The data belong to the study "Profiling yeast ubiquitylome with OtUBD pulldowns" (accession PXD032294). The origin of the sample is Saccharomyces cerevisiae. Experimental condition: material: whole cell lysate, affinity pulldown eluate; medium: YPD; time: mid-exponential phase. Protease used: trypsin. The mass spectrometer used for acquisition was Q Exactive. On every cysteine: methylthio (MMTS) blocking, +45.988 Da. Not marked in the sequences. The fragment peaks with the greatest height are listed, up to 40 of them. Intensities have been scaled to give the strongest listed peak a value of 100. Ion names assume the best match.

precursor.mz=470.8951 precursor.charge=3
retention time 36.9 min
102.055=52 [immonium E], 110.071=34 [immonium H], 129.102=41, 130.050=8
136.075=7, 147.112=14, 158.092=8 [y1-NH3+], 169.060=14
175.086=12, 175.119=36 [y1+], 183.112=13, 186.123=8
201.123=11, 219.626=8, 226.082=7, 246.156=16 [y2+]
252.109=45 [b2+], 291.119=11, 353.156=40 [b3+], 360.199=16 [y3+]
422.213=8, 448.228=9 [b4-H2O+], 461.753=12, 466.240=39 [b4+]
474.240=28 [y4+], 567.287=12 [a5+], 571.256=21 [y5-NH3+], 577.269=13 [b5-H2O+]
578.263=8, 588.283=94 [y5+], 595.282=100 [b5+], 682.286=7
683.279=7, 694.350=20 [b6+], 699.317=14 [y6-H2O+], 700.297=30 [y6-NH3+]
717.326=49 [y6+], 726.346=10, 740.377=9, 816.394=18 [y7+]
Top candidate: HNTLEVENNNAR, confident, 99%
Mods: none; Elemental formula: C56H91N21O22; Matched intensity: 76%; Bonds covered: 10 of 11; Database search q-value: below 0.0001; Protein match: Alpha-factor-transporting ATPase (STE6, P12866); Location: 1023-1034; Protein's organism: Saccharomyces cerevisiae; Neutral mass: 1409.663 Da; Order taken from the database: H1-N2